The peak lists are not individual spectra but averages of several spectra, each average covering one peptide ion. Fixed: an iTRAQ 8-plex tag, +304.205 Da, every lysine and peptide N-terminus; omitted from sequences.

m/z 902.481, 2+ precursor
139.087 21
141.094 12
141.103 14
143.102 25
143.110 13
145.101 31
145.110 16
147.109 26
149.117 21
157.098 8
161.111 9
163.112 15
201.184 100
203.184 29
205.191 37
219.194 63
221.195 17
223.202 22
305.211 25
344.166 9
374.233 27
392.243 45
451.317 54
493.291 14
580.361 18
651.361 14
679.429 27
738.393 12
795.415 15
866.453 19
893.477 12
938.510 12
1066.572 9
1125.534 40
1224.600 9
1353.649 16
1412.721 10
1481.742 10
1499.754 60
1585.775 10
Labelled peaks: 451.317 (y1+); 580.361 (y2+); 679.429 (y3+); 938.510 (y6+); 1066.572 (y8+); 1412.721 (y12+); 392.243 (b1+); 493.291 (b2+); 651.361 (b4+); 738.393 (b5+); 795.415 (b6+); 866.453 (b7+); 1125.534 (b10+); 1224.600 (b11+); 1353.649 (b12+); 893.477 (precursor-H2O++); 305.211 (cleaved tag)
Assignment: STGTSGAGSDVEK (0.99)
Modifications: only the fixed ones | Calculated mass: 1802.9471 Da | Intensity explained: 37% | Backbone bonds with an ion: 9 of 12 | Organism: Escherichia coli

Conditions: Sample origin: Escherichia coli. Ion dissociation was performed by HCD.